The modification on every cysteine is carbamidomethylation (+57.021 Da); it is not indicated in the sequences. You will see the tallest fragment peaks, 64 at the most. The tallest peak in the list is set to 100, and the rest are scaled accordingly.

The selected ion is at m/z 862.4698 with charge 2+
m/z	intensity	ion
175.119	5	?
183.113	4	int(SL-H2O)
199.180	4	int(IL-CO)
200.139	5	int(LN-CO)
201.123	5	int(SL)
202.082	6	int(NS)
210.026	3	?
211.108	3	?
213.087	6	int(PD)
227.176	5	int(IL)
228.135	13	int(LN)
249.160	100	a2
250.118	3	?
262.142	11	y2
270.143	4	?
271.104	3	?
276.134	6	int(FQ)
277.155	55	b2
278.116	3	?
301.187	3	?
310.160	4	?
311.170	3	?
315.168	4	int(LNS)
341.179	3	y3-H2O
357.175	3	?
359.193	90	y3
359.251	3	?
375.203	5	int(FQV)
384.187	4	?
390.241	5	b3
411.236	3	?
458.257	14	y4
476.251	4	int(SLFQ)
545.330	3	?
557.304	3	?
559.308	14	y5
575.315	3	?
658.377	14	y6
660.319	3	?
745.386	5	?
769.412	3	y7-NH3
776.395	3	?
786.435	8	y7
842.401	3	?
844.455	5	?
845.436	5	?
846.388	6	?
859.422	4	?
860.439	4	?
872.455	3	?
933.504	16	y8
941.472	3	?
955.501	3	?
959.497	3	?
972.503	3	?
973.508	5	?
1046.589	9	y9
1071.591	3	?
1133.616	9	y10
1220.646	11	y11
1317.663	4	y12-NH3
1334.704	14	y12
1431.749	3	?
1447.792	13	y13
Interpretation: YILNSSLFQVTVPDK
P(correct): 0.99
Alternative assignments: none found
Calculated monoisotopic mass: 1722.9192 Da
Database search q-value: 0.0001
Precursor neutral mass: 1722.925 Da

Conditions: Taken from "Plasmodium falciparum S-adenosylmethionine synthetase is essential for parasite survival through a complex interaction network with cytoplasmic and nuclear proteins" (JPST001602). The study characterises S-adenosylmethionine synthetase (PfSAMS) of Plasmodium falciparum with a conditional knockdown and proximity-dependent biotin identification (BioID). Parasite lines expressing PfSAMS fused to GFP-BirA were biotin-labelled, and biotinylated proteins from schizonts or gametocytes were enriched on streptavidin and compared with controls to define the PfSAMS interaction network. Experimental condition: organism: Plasmodium falciparum; strain: NF54; extract: streptavidin pull-down of biotinylated proteins; method: nanoLC-MS/MS Orbitrap Exploris 480 DDA positive mode. The proteins underwent trypsin digestion. Peptides were fragmented with HCD.